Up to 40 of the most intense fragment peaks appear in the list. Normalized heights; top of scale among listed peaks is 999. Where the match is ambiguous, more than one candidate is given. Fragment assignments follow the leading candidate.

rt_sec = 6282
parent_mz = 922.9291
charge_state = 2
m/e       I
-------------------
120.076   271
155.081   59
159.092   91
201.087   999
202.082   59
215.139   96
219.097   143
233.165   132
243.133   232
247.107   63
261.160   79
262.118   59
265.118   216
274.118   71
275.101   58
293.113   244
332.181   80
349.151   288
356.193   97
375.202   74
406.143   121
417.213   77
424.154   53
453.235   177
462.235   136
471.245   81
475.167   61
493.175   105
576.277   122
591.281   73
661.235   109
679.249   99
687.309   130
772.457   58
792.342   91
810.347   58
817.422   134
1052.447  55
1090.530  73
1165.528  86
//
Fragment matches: {"y2-H2O": 201.087, "internal-SNF": 349.151, "b2": 293.113, "internal-IE": 243.133, "a2": 265.118, "y2": 219.097, "internal-ISNF": 462.235, "internal-FI-CO": 233.165, "b3-H2O": 406.143, "b4-H2O": 493.175, "b5-H2O": 679.249, "internal-LQN": 356.193, "internal-IE-CO": 215.139, "immonium W": 159.092, "b6-H2O": 792.342, "b9": 1165.528, "y3": 332.181, "internal-FI": 261.160, "internal-NFI": 375.202, "internal-SW": 274.118, "internal-SN": 202.082, "internal-NF": 262.118, "b6": 810.347, "b2-H2O": 275.101, "b8": 1052.447, "b3": 424.154}
Suggested sequence: EYMSWLQNISNFIEA (prob. 0.99)
Molecular formula: C84H121N19O26S | Calculated mass: 1843.8451 Da | Share of listed intensity explained: 72% | Cleavages seen: 7 of 14 | Protein: Mitochondrial acidic protein MAM33, putative (PF3D7_1434800, Q8ILB6) | Position in protein: 238-252 | Order taken from the database: E1-Y2, S4-L6, Q7-N8, S10-F12, E14-A15

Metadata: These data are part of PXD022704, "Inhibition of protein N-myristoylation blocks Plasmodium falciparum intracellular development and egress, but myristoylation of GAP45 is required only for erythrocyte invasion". Sample: Plasmodium falciparum 3D7. The study tests how inhibiting N-myristoyltransferase with IMP-1002 during schizogony affects protein myristoylation in synchronized blood-stage Plasmodium falciparum. Parasites were metabolically labelled with the myristic acid analogue YnMyr for 11 hours (34 to 45 hours post-invasion) in the presence of IMP-1002 or DMSO. Labelled proteins were click-tagged, enriched on neutravidin and quantified label-free, with 3 biological replicates each injected 3 times. The sample: strain: 3D7; material: schizont-stage parasites (saponin-lysed infected erythrocytes); treatment: vehicle (DMSO); time: 11 hours labelling, 34 to 45 hours post-invasion; medium: RPMI 1640 with Albumax II; extract: YnMyr-labelled proteins, neutravidin enriched. Protease: trypsin. Mass spectrometer: Q Exactive.